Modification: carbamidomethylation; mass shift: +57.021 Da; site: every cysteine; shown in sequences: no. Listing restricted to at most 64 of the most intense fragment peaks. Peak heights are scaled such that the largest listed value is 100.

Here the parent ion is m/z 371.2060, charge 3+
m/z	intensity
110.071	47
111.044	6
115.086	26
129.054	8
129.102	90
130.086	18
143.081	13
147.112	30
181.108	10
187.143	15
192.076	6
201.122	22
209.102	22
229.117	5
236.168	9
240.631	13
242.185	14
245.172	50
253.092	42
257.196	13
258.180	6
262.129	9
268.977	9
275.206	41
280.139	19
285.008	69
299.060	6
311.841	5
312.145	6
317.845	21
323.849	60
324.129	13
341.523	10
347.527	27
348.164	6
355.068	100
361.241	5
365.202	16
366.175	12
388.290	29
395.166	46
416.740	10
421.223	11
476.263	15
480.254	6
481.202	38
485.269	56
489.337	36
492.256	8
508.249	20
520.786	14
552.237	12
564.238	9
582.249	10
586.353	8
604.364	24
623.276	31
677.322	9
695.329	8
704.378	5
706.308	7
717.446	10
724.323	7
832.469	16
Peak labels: 147.11 = y1 +K | 275.21 = y2 +K | 388.29 = y3 +L | 489.34 = y4 +T | 245.17 = y4^2 | 604.36 = y5 +D | 717.45 = y6 +L | 832.47 = y7 +D | 416.74 = y7^2 | 485.27 = y8^2 +H | 323.85 = y8^3 | 520.79 = y9^2 +A | 347.53 = y9^3 | 143.08 = b2 +AA | 280.14 = b3 +H | 395.17 = b4 +D | 508.25 = b5 +L | 623.28 = b6 +D | 312.15 = b6^2 | 724.32 = b7 +T | 129.10 = y1-H2O | 130.09 = y1-NH3 | 257.20 = y2-H2O | 258.18 = y2-NH3 | 236.17 = y4-H2O^2 | 586.35 = y5-H2O | 476.26 = y8-H2O^2 | 262.13 = b3-H2O | 706.31 = b7-H2O | 115.09 = a2 | 480.25 = a5 | 365.20 = p-H2O^3 | 181.11 = int(AH-CO) | 201.12 = int(DL-CO) | 209.10 = int(AH) | 229.12 = int(DL) | 242.19 = int(LK) | 253.09 = int(HD) | 324.13 = int(AHD) | 366.18 = int(HDL) | 481.20 = int(HDLD) | 110.07 = Imm-H
Ranked matches: {"AAHDLDTLKK": "99%"}
Precursor error: -6.4 ppm | Share of listed intensity explained: 74% | Cleavages seen: 9 of 9 | Protein match: Dual specificity protein phosphatase 19 (DUSP19, Q8WTR2) | Neutral mass: 1110.596 Da

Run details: The biological material was derived from Homo sapiens. Peptides were fragmented with HCD.